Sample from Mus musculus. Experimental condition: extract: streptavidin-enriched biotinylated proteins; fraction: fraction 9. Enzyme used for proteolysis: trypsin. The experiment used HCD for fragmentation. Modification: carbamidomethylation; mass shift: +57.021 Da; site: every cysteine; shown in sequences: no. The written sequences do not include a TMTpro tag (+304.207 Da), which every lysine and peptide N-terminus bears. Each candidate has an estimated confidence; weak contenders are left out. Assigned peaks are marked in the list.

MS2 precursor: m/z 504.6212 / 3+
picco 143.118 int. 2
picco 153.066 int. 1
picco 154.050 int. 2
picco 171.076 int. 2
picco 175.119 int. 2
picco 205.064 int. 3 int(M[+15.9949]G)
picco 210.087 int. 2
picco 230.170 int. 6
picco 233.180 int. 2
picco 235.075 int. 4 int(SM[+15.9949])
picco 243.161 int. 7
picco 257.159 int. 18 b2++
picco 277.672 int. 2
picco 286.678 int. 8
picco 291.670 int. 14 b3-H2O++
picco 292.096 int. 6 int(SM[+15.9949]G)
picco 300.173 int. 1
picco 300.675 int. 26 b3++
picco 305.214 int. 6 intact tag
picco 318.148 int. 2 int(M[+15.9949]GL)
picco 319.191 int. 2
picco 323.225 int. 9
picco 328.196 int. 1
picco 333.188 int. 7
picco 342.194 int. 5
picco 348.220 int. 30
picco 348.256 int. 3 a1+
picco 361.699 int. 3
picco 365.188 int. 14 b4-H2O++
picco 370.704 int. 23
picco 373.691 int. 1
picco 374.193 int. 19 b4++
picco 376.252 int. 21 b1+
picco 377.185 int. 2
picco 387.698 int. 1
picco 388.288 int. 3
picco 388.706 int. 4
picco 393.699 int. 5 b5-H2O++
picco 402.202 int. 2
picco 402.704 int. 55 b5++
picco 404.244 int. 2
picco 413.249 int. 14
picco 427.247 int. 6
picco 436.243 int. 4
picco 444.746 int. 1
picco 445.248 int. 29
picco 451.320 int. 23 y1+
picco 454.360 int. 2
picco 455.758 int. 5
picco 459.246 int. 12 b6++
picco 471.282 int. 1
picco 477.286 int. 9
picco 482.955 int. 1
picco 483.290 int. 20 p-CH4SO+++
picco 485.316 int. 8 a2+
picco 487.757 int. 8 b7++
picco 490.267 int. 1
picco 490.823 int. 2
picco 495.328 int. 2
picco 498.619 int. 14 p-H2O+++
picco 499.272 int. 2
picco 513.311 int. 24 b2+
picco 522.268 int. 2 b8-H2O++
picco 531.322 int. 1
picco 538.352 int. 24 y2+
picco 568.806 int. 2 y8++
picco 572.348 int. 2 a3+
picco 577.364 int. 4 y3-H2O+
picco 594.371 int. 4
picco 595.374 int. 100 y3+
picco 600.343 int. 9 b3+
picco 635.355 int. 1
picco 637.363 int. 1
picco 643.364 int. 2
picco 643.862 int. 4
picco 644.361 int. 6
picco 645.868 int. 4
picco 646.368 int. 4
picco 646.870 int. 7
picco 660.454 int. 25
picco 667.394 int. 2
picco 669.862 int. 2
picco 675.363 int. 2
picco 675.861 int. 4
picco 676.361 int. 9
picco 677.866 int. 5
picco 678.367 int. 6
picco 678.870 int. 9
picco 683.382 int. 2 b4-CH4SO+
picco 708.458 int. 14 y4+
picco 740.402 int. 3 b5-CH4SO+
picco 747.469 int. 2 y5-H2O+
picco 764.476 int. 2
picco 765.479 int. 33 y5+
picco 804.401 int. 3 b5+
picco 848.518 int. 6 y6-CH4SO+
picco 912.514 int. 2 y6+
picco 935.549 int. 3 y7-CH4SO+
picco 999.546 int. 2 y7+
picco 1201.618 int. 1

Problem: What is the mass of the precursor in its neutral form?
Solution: 1510.842 Da. Working: subtract the proton mass 1.00728 from the m/z, then multiply by 3.

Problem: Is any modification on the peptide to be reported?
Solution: Yes, this peptide carries oxidation on M4.

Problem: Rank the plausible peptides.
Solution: AHSM[+15.9949]GLGSK (prob. 99%)

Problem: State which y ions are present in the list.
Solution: y1, y2, y3, y4, y5, y6, y7 and y8.

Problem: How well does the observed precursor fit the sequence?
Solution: Calculated m/z: 504.6214; error: -0.3 ppm.